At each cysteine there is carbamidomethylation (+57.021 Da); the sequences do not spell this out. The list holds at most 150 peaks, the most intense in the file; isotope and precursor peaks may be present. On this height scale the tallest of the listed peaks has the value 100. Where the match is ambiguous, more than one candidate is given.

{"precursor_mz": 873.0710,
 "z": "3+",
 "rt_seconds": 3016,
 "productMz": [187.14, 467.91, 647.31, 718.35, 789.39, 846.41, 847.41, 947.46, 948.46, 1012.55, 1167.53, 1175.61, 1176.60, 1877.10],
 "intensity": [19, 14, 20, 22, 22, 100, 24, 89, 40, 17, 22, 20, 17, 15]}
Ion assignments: 647.31 (y6), 718.35 (y7), 789.39 (y8), 846.41 (y9), 947.46 (y10), 1167.53 (y12), 1012.55 (b10), 1175.61 (b11), 187.14 (a2), 847.41 (y9 M+1), 948.46 (y10 M+1), 1176.60 (b11 M+1)
Leading candidate: ITSVTRPADAYCDGYTGAANESAAR
Probability: 90%
Modified residues: only the fixed ones | Elemental formula: C108H169N33O41S | Bonds covered: 8 of 24 | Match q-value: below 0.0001 | Residues the ladder does not order: I1-A10, C12-D13, G14-Y15, N20-R25

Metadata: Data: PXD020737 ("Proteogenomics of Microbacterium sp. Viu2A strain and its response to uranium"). The sample derives from Microbacterium sp. Sample details: strain: Viu2A. Peptides were produced with trypsin as the protease. Note that the instrument was Q Exactive HF.